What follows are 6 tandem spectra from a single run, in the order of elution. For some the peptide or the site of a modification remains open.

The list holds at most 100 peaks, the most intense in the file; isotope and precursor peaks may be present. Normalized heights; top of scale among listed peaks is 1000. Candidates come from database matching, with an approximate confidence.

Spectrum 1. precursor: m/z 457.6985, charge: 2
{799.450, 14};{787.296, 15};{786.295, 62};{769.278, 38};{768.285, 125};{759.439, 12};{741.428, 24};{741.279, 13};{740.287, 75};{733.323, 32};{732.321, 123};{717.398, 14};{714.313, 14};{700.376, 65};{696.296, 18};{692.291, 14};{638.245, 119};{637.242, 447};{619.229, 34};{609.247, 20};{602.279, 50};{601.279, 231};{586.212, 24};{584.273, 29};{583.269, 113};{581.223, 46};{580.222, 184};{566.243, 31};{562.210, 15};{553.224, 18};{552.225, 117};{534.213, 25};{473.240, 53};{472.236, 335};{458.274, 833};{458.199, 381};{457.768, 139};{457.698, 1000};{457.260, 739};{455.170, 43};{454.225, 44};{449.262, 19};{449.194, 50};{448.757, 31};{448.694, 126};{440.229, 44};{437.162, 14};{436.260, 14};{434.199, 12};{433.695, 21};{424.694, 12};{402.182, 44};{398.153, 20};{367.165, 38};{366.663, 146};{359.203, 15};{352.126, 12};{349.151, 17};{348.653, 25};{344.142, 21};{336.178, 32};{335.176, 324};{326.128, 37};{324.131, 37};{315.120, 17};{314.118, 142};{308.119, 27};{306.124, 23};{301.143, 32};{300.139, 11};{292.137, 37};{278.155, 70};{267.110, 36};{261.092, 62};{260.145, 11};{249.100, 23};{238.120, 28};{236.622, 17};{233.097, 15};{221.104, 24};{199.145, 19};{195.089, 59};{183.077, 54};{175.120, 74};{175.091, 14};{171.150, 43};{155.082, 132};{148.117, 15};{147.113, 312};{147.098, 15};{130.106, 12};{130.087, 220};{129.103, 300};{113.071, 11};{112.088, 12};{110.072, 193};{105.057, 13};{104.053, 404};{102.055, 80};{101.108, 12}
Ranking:
1) [Glu->pyro-Glu]-EAMEHGMK (prob. 90%)
Theoretical neutral mass: 913.3786 Da
Error: +4.2 ppm
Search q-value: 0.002
Matched peaks: 457.698: parent(2+), 637.242: b6, 104.053: imm(M), 458.199: parent(2+) isotope, 472.236: y4, 335.176: y3, 147.113: y1, 129.103: y1-H2O, 601.279: y5, 130.087: y1-NH3, 110.072: imm(H), 580.222: b5, 366.663: y6(2+), 314.118: b3, 155.082: a2, 448.694: parent-H2O(2+), 768.285: b7, 732.321: y6, 638.245: b6 isotope, 552.225: a5, 583.269: y5-H2O, 102.055: imm(E), 740.287: a7, 278.155: y2, 261.092: int ME, 195.089: int HG, 183.077: b2, 473.240: y4 isotope, 602.279: y5 isotope, 449.194: parent-H2O(2+) isotope, 581.223: b5 isotope, 454.225: y4-H2O, 402.182: y7(2+), 455.170: int MEHG, 367.165: y6(2+) isotope, 326.128: int HGM, 324.131: int EHG, 292.137: y5-H2O(2+), 267.110: int EH, 619.229: b6-H2O, 336.178: y3 isotope, 733.323: y6 isotope, 301.143: y5(2+), 584.273: y5-H2O isotope, 306.124: int EHG-H2O, 249.100: int EH-H2O, 398.153: int MEH, 609.247: a6, 553.224: a5 isotope, 236.622: y4(2+), 315.120: b3 isotope, 562.210: b5-H2O, 148.117: y1 isotope, 233.097: int ME-CO, 714.313: y6-H2O, 105.057: imm(M) isotope, 130.106: y1-H2O isotope, 101.108: imm(K), 260.145: y2-H2O

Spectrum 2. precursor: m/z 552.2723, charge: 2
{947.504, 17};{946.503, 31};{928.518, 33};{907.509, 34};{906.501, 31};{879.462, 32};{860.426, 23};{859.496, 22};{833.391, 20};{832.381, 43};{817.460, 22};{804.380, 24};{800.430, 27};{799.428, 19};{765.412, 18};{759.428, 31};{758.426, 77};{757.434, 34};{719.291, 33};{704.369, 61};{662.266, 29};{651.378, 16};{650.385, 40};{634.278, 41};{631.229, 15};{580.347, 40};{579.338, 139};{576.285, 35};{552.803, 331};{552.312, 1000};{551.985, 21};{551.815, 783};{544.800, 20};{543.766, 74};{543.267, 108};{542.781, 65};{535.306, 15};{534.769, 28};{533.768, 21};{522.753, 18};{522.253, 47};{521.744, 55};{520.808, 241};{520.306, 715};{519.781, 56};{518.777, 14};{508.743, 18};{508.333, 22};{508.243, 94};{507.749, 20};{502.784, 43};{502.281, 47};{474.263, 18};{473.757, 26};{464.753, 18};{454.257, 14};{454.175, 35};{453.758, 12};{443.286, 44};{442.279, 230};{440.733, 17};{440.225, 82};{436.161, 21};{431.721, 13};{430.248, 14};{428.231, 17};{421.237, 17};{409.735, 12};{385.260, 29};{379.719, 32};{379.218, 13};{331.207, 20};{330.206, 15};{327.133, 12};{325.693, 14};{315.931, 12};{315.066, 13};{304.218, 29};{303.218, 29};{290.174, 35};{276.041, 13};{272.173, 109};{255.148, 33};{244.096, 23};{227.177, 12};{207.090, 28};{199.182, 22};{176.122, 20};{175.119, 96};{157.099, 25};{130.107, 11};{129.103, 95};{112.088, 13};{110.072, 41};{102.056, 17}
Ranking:
1) AH[Oxidation]NDAHGLPR (prob. 75%)
Matched peaks: 442.279: y4, 579.338: y5, 272.173: y2, 543.267: parent-H2O(2+), 175.119: y1, 508.243: y9-NH3(2+), 440.225: y8(2+), 543.766: parent-H2O(2+) isotope, 443.286: y4 isotope, 832.381: b8, 634.278: a6, 110.072: imm(H), 650.385: y6, 454.175: b4, 290.174: y5(2+), 719.291: b7, 255.148: y2-NH3, 879.462: y8, 385.260: y3, 662.266: b6, 207.090: b2-H2O, 804.380: a8, 436.161: b4-H2O, 507.749: y9-H2O(2+), 176.122: y1 isotope, 833.391: b8 isotope, 765.412: y7, 508.743: y9-NH3(2+) isotope, 325.693: y6(2+), 431.721: y8-NH3(2+), 112.088: imm(R-NH3)

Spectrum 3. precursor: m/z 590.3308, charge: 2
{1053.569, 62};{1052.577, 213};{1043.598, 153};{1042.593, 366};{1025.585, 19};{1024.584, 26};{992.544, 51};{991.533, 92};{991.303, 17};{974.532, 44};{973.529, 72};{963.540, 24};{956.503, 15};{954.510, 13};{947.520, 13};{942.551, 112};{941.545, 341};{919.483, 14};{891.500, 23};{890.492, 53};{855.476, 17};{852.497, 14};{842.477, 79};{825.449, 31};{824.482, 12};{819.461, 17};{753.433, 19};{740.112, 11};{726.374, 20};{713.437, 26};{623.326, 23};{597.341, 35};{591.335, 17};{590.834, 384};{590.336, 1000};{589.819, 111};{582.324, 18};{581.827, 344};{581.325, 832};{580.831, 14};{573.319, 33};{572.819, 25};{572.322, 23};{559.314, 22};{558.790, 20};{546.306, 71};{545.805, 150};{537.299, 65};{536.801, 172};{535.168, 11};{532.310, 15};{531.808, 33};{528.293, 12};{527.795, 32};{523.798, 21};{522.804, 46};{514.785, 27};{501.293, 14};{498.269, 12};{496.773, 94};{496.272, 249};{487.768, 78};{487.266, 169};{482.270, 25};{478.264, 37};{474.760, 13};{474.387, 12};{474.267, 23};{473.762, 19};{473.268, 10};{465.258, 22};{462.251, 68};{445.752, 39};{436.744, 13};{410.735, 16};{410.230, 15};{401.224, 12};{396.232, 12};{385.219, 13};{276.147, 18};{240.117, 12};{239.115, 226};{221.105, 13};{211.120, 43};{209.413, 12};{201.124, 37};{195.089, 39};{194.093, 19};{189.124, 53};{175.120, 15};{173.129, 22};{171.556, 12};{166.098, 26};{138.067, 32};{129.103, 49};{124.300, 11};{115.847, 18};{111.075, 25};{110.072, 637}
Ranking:
1) HTVERPVATVA (prob. 99%)
Theoretical neutral mass: 1178.6408 Da
Error: +5.3 ppm
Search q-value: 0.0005
Protein match: Glycolate oxidase iron-sulfur subunit (SAMN02745219_02945, A0A1M6KQL2)
Matched peaks: 581.325: parent-H2O(2+), 110.072: imm(H), 1042.593: y10, 581.827: parent-H2O(2+) isotope, 941.545: y9, 496.272: b9(2+), 239.115: b2, 536.801: b10-H2O(2+), 487.266: b9-H2O(2+), 1043.598: y10 isotope, 545.805: b10(2+), 942.551: y9 isotope, 496.773: b9(2+) isotope, 991.533: b9, 842.477: y8, 487.768: b9-H2O(2+) isotope, 973.529: b9-H2O, 546.306: b10(2+) isotope, 537.299: b10-H2O(2+) isotope, 189.124: y2, 890.492: b8, 992.544: b9 isotope, 974.532: b9-H2O isotope, 211.120: a2, 445.752: b8(2+), 201.124: int TV, 825.449: y8-NH3, 713.437: y7, 1024.584: y10-H2O, 111.075: imm(H) isotope, 482.270: int VERP, 963.540: a9, 891.500: b8 isotope, 623.326: b5, 173.129: int TV-CO, 1025.585: y10-H2O isotope, 582.324: parent-H2O(2+) 2nd isotope, 819.461: b7, 410.735: b7(2+) isotope, 410.230: b7(2+), 221.105: b2-H2O, 436.744: b8-H2O(2+), 385.219: int VER, 401.224: b7-H2O(2+), 240.117: b2 isotope

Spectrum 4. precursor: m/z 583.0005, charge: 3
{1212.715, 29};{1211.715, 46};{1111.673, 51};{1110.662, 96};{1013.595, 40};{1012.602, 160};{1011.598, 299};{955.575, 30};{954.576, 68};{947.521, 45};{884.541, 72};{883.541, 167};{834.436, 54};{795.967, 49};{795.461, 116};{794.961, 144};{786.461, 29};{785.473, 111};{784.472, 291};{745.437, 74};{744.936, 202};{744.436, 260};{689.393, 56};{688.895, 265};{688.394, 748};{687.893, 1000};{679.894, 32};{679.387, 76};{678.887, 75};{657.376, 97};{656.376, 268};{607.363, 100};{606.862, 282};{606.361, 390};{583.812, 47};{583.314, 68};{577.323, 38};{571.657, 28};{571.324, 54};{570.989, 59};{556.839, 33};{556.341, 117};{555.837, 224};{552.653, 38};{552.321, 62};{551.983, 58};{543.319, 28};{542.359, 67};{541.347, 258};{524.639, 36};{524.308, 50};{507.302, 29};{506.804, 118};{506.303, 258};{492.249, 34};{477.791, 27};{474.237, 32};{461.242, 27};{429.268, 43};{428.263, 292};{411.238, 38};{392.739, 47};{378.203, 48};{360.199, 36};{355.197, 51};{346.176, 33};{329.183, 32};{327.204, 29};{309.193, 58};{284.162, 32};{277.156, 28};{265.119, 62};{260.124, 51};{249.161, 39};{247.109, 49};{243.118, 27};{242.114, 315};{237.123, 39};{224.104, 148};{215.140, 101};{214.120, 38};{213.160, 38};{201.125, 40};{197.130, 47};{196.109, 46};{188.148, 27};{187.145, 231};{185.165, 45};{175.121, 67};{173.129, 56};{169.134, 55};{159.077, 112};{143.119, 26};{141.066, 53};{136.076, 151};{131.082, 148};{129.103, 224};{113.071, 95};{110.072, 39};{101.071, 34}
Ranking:
1) GTTLYTVGAVKDIPGVR (prob. 99%)
Theoretical neutral mass: 1745.9676 Da
Error: +6.9 ppm
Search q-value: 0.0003
Protein match: Diaminopimelate decarboxylase (lysA, A0A1M6HEM3)
Matched peaks: 687.893: y13(2+), 688.394: y13(2+) isotope, 606.361: y12(2+), 242.114: b3-H2O, 1011.598: y10, 428.263: y4, 784.472: y7, 606.862: y12(2+) isotope, 656.376: y6, 688.895: y13(2+) 2nd isotope, 744.436: y14(2+), 541.347: y5, 506.303: y10(2+), 187.145: int TL-CO, 555.837: y11(2+), 744.936: y14(2+) isotope, 883.541: y8, 1012.602: y10 isotope, 136.076: imm(Y), 131.082: a2, 794.961: y15(2+), 506.804: y10(2+) isotope, 556.341: y11(2+) isotope, 795.461: y15(2+) isotope, 159.077: b2, 785.473: y7 isotope, 215.140: int TL, 607.363: y12(2+) 2nd isotope, 657.376: y6 isotope, 1110.662: y11, 679.387: y13-H2O(2+) isotope, 678.887: y13-H2O(2+), 745.437: y14(2+) 2nd isotope, 884.541: y8 isotope, 954.576: y9, 175.121: y1, 265.119: int YT, 689.393: y13(2+) 3rd isotope, 173.129: int TV-CO, 141.066: b2-H2O, 355.197: b4-H2O, 1111.673: y11 isotope, 260.124: b3, 247.109: int YT-H2O, 795.967: y15(2+) 2nd isotope, 378.203: int TLY, 197.130: int TL-H2O, 392.739: y7(2+), 1211.715: y12, 429.268: y4 isotope, 201.125: int TV, 249.161: int LY-CO, 237.123: int YT-CO, 577.323: parent-NH3(3+), 411.238: y4-NH3, 556.839: y11(2+) 2nd isotope, 679.894: y13-H2O(2+) 2nd isotope, 329.183: int TVGA, 955.575: y9 isotope, 507.302: y10(2+) 2nd isotope, 1212.715: y12 isotope, 327.204: int VGAV, 277.156: int LY, 188.148: int TL-CO isotope, 243.118: b3-H2O isotope, 477.791: y9(2+)

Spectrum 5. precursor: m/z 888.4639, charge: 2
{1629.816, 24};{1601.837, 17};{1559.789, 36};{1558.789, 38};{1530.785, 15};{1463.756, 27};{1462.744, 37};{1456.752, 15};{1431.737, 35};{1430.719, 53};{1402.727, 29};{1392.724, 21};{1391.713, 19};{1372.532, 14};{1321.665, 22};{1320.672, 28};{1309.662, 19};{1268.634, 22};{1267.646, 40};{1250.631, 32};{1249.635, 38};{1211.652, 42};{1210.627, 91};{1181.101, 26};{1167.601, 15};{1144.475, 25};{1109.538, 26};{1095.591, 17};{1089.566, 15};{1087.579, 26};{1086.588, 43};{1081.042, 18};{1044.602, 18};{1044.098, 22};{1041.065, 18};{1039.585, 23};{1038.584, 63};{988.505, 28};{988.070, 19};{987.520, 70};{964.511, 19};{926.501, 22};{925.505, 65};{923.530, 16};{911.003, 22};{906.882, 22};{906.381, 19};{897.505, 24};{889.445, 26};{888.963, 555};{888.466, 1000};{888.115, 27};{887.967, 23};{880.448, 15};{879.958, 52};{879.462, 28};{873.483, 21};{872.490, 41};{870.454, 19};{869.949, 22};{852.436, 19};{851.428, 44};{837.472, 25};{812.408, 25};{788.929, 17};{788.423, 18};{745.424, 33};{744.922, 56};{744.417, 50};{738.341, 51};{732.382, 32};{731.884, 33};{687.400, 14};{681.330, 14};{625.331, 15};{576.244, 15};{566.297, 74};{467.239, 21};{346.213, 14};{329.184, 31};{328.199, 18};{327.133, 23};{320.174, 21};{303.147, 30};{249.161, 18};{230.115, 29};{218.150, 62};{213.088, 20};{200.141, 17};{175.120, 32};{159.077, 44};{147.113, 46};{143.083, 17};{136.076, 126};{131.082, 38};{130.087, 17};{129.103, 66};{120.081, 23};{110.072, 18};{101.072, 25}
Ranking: unknown

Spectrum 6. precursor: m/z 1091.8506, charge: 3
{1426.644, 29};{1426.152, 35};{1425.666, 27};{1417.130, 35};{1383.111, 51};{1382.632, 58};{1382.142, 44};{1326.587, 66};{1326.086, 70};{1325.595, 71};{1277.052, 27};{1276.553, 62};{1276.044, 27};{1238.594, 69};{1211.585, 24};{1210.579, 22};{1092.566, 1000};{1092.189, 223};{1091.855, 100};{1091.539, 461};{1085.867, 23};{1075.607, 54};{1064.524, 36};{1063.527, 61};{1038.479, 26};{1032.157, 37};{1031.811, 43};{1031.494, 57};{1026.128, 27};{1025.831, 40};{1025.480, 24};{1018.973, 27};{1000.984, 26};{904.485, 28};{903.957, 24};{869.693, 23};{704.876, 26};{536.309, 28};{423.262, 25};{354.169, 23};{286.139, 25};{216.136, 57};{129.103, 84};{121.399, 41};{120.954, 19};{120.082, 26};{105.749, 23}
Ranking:
1) AYREEVQSGAFPGPEHGFDMSEEVLSKLY picked at isotope +1 (prob. 45%)
Matched peaks: 1325.595: b24(2+), 1326.086: b24(2+) isotope, 1238.594: b11, 1326.587: b24(2+) 2nd isotope, 1276.553: b23(2+) isotope, 1382.632: b25(2+) isotope, 1382.142: b25(2+), 1417.130: b26-NH3(2+), 1277.052: b23(2+) 2nd isotope, 1276.044: b23(2+), 1425.666: b26(2+), 120.082: imm(F), 423.262: y3, 1085.867: parent-NH3(3+)

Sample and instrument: Sample organism: Desulfofundulus sp. TPOSR. Experimental condition: strain: TPOSR (DSM 110707); genome: GCF_011393055.1; material: cells; treatment: lactate (20 mM) as electron donor; time: mid-exponential phase. The peptides come from proteins digested with trypsin. Peptides were fragmented with HCD and the spectra were recorded on Orbitrap Exploris 480.